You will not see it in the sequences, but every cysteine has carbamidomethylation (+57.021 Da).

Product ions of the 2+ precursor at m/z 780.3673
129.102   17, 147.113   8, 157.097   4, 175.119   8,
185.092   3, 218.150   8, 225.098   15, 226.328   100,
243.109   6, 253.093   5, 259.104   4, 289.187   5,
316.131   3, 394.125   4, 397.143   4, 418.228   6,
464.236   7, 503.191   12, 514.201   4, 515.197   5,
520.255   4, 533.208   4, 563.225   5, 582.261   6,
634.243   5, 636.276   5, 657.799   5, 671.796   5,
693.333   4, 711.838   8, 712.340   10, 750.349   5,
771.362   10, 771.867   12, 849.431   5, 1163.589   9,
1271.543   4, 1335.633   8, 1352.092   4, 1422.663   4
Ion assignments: y1 +K (147.11), y2 +A (218.15), y3 +A (289.19), y4 +E (418.23), y9 (849.43), y12 +GKE (1163.59), y14 +GN(+0.98) (1335.63), y15 +S (1422.66), y15++ (711.84), b2 +HS (225.10), b4 +GN(+0.98) (397.14), b6 +GK (582.26), b13 (1271.54), b13++ (636.28), b14++ +A (671.80), y1-H2O (129.10), parent-H2O++ (771.36), y15++ isotope (712.34), parent-H2O++ isotope (771.87)
Candidate: HSGN(+0.98)GKEGSSVTEAAK, 0.98
Modified residues: deamidation on N4; Elemental formula: C62H102N20O27; Monoisotopic mass: 1558.7223 Da; Precursor error: -1.5 ppm; Intensity explained: 42%; Neutral mass: 1558.720 Da

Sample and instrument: Material from Rattus norvegicus was analysed. The sample: strain: Brown Norway; material: visual cortex; treatment: orchiectomy. The proteins had been digested by trypsin. Instrument: Orbitrap Exploris 480.